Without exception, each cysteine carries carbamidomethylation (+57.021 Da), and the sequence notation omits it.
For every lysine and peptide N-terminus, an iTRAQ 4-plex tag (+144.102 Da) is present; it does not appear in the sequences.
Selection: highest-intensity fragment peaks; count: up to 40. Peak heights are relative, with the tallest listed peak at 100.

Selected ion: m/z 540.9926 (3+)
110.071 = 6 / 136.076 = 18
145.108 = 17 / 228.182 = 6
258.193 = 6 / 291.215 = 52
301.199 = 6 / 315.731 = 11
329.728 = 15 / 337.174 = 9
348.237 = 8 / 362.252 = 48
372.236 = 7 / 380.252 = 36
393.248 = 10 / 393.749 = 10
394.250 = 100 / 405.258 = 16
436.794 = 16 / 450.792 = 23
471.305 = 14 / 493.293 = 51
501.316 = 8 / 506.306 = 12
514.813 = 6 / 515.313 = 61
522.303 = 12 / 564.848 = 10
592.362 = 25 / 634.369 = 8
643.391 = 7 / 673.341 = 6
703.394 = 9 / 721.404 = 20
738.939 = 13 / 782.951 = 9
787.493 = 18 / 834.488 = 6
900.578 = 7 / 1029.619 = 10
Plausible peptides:
1) LKQEIEVMAK	99%
Modifications: only the fixed ones
Elemental formula: C64[13C]9H129N16[15N]3O19S
Calculated mass: 1619.9646 Da
Bond coverage: 8 of 9
Peaks accounted for: y(1) 291.215, y(2) 362.252, y(3) 493.293, y(4) 592.362, y(5) 721.404, y(6) 834.488, b(1) 258.193, b(3) 2+ 329.728, b(4) 787.493, b(4) 2+ 394.250, b(5) 900.578, b(5) 2+ 450.792, b(6) 1029.619, b(6) 2+ 515.313, b(7) 2+ 564.848, y(5)-H2O 703.394, b(6)-H2O 2+ 506.306, int. KQEI 643.391, intact tag 145.108

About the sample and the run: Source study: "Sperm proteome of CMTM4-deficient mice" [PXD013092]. The sample was prepared from Mus musculus. Proteins were cut into peptides with trypsin. The instrument used was Q Exactive.